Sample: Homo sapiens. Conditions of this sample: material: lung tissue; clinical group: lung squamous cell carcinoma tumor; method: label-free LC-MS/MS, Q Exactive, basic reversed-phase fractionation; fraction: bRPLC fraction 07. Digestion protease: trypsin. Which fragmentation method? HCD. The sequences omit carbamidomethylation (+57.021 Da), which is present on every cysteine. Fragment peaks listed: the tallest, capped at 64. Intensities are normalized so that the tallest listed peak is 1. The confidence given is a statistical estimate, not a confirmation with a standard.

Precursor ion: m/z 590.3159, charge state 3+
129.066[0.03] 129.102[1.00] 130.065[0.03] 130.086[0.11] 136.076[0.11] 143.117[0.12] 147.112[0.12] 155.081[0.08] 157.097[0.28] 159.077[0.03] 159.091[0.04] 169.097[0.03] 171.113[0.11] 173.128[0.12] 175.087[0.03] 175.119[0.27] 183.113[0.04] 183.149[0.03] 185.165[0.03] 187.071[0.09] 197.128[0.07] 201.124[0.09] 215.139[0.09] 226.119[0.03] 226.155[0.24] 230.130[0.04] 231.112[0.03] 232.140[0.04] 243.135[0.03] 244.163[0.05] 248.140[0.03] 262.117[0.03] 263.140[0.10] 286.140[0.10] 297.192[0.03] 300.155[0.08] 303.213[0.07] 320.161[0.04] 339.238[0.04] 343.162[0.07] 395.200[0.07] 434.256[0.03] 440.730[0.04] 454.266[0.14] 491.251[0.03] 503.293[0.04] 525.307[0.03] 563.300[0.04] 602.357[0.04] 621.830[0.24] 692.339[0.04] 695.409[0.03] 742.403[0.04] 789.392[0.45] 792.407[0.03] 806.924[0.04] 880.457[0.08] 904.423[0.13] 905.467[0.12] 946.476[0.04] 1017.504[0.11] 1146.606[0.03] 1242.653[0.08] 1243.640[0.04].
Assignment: [Carbamyl]-IEGLAPKLDPEEMKR [almost certain]
PTMs: carbamylation on the N-terminus
Formula: C76H129N21O25S
Monoisotopic mass: 1767.9189 Da
Cleavages seen: 12 of 14
Organism: Homo sapiens
Order not shown by the fragments: L4-A5, P6-K7
Annotation:
175.119 → y1
303.213 → y2
434.256 → y3
563.300 → y4
692.339 → y5
789.392 → y6
395.200 → y6^2
904.423 → y7
1017.504 → y8
1242.653 → y10
621.830 → y10^2
742.403 → y13^2
806.924 → y14^2
157.097 → b1
286.140 → b2
343.162 → b3
129.102 → a1
143.117 → GL-CO internal
159.077 → EG-CO internal
169.097 → AP internal
171.113 → GL internal
187.071 → EG internal
226.155 → PK internal
297.192 → APK internal
300.155 → EGL internal
339.238 → PKL internal
454.266 → PKLD internal